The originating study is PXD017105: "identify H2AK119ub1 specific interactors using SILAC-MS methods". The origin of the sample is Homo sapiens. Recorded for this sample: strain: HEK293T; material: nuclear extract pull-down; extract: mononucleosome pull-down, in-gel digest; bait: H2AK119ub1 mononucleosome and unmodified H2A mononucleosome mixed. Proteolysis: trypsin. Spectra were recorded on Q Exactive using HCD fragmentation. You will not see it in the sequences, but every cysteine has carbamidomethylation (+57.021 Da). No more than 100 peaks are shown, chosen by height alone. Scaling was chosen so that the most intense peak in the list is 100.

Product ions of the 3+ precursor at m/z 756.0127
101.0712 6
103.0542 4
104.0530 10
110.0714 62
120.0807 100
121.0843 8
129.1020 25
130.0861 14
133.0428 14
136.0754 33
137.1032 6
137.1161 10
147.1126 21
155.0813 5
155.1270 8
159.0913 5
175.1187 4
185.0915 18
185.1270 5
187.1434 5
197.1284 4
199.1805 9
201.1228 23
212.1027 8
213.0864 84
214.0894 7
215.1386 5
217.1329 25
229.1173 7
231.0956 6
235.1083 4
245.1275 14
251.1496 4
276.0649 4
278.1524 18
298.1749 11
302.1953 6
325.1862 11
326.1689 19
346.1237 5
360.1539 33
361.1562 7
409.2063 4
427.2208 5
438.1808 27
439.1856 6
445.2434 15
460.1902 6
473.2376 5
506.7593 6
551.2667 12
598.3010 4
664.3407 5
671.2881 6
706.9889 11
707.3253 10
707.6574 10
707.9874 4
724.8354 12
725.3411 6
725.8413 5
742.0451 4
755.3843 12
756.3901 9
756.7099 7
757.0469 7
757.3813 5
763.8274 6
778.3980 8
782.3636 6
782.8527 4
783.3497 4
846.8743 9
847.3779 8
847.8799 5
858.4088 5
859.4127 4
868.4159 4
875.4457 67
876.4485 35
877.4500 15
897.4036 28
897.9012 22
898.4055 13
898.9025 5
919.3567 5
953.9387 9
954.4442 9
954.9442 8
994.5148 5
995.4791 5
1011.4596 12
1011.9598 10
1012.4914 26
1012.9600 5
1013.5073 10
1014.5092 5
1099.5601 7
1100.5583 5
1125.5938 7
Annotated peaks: y1 +K 147.1126, y2 +M 278.1524, y3 +C 438.1808, y4 +L 551.2667, y5 +I 664.3407, y6 +N 778.3980, y7 +P 875.4457, y8 +H 1012.4914, y8++ 506.7593, y9 +L 1125.5938, y11++ +CY 724.8354, y12++ +D 782.3636, y13++ +E 846.8743, y14++ +T 897.4036, y15++ +I 953.9387, y16++ +D 1011.4596, y17+++ +P 706.9889, b2 +FP 245.1275, b3 +D 360.1539, b4 +I 473.2376, y1-H2O 129.1020, y1-NH3 130.0861, y7-NH3 858.4088, y8-NH3 995.4791, a2 217.1329, a4 445.2434, PD-CO internal 185.0915, IT-CO internal 187.1434, IT-H2O internal 197.1284, DI-CO internal 201.1228, PN internal 212.1027, PD internal 213.0864, IT internal 215.1386, DI internal 229.1173, TE internal 231.0956, LH internal 251.1496, DC internal 276.0649, PNI internal 325.1862, PDI internal 326.1689, TED internal 346.1237, PDIT internal 427.2208, PNILC internal 598.3010, PDITED internal 671.2881, imm M 104.0530, imm H 110.0714, imm F 120.0807, imm C(cam) 133.0428, imm Y 136.0754, imm F 13C 121.0843, PD internal 13C 214.0894, b3 13C 361.1562, y3 13C 439.1856, y17+++ 13C 707.3253, y17+++ 13C2 707.6574, y17+++ 13C3 707.9874, y11++ 13C 725.3411, y11++ 13C2 725.8413, y13++ 13C 847.3779, y13++ 13C2 847.8799, y7-NH3 13C 859.4127, y7 13C 876.4485, y7 13C2 877.4500, y14++ 13C 897.9012, y14++ 13C2 898.4055, y14++ 13C3 898.9025, y15++ 13C 954.4442, y15++ 13C2 954.9442, y16++ 13C 1011.9598
Sequence: FPDITEDCYLHPNILCMK
Probability correct: 0.99
Close rivals: none
Mods: only the fixed ones
Chemical formula: C100H152N24O30S3
Monoisotopic mass: 2265.0268 Da
Matched intensity: 84%
Bond coverage: 16 of 17
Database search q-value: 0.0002
Source protein: TATA box-binding protein-associated factor RNA polymerase I subunit B (TAF1B, Q53T94)
Taxon: Homo sapiens
Observed mass: 2265.016 Da
Stretches of unproven order: C8-Y9